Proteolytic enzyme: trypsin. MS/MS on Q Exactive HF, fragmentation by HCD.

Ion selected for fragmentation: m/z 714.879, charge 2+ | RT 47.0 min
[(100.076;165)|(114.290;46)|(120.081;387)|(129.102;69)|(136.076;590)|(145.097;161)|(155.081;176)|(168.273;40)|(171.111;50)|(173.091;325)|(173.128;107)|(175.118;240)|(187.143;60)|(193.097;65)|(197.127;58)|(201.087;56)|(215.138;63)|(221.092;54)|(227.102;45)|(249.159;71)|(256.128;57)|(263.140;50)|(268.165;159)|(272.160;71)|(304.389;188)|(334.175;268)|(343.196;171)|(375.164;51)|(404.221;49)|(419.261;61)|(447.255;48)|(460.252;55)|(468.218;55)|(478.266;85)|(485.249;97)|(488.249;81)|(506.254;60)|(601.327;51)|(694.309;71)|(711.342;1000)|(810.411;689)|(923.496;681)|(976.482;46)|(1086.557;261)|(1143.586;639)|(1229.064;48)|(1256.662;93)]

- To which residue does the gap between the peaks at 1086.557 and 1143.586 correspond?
  The separation is 57.029, consistent with glycine (G) at residue mass 57.021.

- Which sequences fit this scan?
  ATLGYIVPEYFR - very high

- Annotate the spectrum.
  - F immonium, 120.08
- Y immonium, 136.08
- a2, 145.10
- b2-H2O, 155.08
- LG internal, 171.11
- b2, 173.09
- y1, 175.12
- TL-CO internal, 187.14
- GY-CO internal, 193.10
- VP internal, 197.13
- TL internal, 215.14
- GY internal, 221.09
- PE internal, 227.10
- b3-H2O, 268.17
- TLG internal, 272.16
- LGY internal, 334.18
- b4, 343.20
- LGYI internal, 447.26
- y3-NH3, 468.22
- a5, 478.27
- y3, 485.25
- b5-H2O, 488.25
- b5, 506.25
- b6-H2O, 601.33
- y5, 711.34
- y6, 810.41
- y7, 923.50
- y8, 1086.56
- y9, 1143.59
- y10, 1256.66

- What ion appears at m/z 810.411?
  For m/z 810.411, the assignment is y6: the last 6 residues (VPEYFR), charge 1+.

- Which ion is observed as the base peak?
  The ion y5 gives the peak at m/z 711.342; it corresponds to the last 5 residues (PEYFR), charge 1+.

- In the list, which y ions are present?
  y1, y3, y5, y6, y7, y8, y9 and y10.

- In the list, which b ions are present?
  b2, b4 and b5.